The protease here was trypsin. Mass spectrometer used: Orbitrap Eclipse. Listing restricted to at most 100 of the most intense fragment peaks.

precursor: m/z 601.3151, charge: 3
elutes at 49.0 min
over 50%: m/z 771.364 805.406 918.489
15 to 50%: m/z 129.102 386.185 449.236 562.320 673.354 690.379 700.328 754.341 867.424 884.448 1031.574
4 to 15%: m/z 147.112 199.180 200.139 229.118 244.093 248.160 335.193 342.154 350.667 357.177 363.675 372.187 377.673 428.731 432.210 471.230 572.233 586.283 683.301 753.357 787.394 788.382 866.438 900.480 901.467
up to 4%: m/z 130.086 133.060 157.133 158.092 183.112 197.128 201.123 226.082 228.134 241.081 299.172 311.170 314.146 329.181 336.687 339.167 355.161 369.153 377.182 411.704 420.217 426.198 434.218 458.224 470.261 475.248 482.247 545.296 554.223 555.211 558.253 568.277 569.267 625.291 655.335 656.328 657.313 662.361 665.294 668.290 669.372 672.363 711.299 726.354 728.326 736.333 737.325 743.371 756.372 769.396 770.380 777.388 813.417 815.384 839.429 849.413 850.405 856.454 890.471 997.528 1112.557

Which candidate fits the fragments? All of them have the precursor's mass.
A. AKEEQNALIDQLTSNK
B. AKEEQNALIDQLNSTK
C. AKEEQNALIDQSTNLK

AKEEQNALIDQLNSTK, labeled B.

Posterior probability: 0.99
Ions assigned:
m/z 129.102: y1-H2O
m/z 130.086: y1-NH3
m/z 147.112: y1
m/z 183.112: b2-NH3
m/z 200.139: b2
m/z 201.123: internal ID-CO
m/z 228.134: internal LN
m/z 229.118: internal ID
m/z 244.093: internal DQ
m/z 248.160: y2
m/z 299.172: internal NAL
m/z 311.170: b3-H2O
m/z 314.146: internal QNA
m/z 329.181: b3
m/z 335.193: y3
m/z 336.687: y6-H2O 2+
m/z 342.154: b6-NH3 2+
m/z 350.667: b6 2+
m/z 357.177: internal IDQ
m/z 377.182: b7-H2O 2+
m/z 377.673: b7-NH3 2+
m/z 386.185: b7 2+
m/z 432.210: y4-NH3
m/z 434.218: b8-NH3 2+
m/z 449.236: y4
m/z 458.224: b4
m/z 470.261: internal LIDQ
m/z 545.296: y5-NH3
m/z 562.320: y5
m/z 568.277: b5-H2O
m/z 586.283: b5
m/z 672.363: y6-H2O
m/z 673.354: y6-NH3
m/z 683.301: b6-NH3
m/z 690.379: y6
m/z 700.328: b6
m/z 743.371: a7
m/z 753.357: b7-H2O
m/z 754.341: b7-NH3
m/z 771.364: b7
m/z 787.394: y7-H2O
m/z 788.382: y7-NH3
m/z 805.406: y7
m/z 856.454: a8
m/z 866.438: b8-H2O
m/z 867.424: b8-NH3
m/z 884.448: b8
m/z 900.480: y8-H2O
m/z 901.467: y8-NH3
m/z 918.489: y8
m/z 997.528: b9
m/z 1031.574: y9
m/z 1112.557: b10